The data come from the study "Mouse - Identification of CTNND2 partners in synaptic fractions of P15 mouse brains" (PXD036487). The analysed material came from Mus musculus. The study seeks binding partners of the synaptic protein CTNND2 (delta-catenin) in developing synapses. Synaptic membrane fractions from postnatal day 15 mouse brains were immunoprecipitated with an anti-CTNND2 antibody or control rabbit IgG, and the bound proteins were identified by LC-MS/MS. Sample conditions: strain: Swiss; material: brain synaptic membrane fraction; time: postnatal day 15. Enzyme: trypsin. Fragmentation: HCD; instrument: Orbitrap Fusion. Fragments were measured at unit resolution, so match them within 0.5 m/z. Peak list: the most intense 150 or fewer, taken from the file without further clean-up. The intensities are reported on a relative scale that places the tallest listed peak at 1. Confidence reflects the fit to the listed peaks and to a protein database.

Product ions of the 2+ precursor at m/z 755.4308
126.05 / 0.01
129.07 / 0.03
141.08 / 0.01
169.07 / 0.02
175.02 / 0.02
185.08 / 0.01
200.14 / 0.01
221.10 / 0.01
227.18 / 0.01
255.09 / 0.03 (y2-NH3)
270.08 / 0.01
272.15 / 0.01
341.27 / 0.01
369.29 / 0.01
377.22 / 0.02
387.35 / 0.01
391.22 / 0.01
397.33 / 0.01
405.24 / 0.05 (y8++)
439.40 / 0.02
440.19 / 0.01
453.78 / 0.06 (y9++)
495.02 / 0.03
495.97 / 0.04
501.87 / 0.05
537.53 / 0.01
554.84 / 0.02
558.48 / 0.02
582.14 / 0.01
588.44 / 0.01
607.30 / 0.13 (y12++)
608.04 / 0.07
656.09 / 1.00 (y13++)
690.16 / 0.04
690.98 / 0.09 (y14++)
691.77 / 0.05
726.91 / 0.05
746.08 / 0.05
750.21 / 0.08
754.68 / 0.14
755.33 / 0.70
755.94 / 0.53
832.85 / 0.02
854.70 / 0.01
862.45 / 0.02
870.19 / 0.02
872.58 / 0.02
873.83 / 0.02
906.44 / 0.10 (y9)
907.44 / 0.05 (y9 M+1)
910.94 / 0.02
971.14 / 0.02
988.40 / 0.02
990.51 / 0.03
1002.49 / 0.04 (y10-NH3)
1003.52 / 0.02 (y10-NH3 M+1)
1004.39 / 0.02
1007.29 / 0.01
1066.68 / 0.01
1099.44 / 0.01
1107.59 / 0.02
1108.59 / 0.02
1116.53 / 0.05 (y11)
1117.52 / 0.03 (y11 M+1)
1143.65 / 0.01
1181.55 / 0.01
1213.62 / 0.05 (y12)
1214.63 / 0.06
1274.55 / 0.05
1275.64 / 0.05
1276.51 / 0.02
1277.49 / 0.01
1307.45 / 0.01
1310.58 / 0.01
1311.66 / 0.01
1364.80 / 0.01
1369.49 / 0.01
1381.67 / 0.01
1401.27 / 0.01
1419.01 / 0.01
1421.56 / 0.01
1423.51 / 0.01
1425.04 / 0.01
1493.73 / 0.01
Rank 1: KAPPPIPPGSQAPPR
ID confidence: 99%
Molecular formula: C69H112N20O18 | Theoretical neutral mass: 1508.8463 Da | Mass error: +0.5 ppm | Matched intensity: 39% | Backbone bonds with an ion: 6 of 14 | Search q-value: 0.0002 | Taxon: Mus musculus | Neutral mass: 1508.847 Da | Stretches of unproven order: P5-I6, P8-R15